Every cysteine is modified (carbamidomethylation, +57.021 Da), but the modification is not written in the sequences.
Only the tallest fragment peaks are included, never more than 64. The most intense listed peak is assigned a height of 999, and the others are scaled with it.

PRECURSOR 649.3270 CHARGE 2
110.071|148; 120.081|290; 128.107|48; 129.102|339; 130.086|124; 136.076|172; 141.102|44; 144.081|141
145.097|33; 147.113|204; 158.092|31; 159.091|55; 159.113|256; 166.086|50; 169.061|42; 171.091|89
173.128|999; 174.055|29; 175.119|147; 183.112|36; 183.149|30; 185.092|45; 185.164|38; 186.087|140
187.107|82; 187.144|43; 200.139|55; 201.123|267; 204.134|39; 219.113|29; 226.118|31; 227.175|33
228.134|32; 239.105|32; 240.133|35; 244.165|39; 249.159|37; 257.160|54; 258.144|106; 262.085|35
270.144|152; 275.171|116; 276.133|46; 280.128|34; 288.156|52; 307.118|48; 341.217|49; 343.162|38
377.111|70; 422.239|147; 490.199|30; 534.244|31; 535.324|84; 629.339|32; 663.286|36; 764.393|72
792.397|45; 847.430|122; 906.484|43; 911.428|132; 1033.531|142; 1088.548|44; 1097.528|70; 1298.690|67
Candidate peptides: {"SISVM(+15.99)NDLFQK": "99%"}
Mods: oxidation on M5
Share of listed intensity explained: 66%
Cleavages seen: 8 of 10
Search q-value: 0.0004
Protein match: Testis-expressed protein 10 (LOC126912904, A0A9R0EDX1)
Protein positions: 480-490
Organism: Spodoptera frugiperda
Measured neutral mass: 1296.639 Da
Order not fixed by the main ion series: S1-I2, N6-D7
Identified fragments: y1 at 147.113 | y2 at 275.171 | y3 at 422.239 | y4 at 535.324 | y6 at 764.393 | y7 at 911.428 | y9 at 1097.528 | b2 at 201.123 | b3 at 288.156 | y1-H2O at 129.102 | y1-NH3 at 130.086 | y2-H2O at 257.160 | y2-NH3 at 258.144 | y7-CH4SO at 847.430 | y9-CH4SO at 1033.531 | b2-H2O at 183.112 | b3-H2O at 270.144 | a2 at 173.128 | int(SV-CO) at 159.113 | int(SV) at 187.107 | int(M(+15.99)N) at 262.085 | int(FQ) at 276.133 | int(NDL) at 343.162 | int(M(+15.99)ND) at 377.111 | int(M(+15.99)NDL) at 490.199 | imm F at 120.081

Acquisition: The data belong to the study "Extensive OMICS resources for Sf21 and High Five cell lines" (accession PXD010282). The study covers Spodoptera frugiperda and Trichoplusia ni. Conditions of this sample: strain: Sf21; material: cells; extract: tryptic peptides, high pH reversed-phase prefractionated; method: MaxQuant Andromeda peak list, HCD FTMS. Protease: trypsin. These are deconvoluted peaks, so an ion of higher charge, the precursor included, can appear at its 1+ m/z.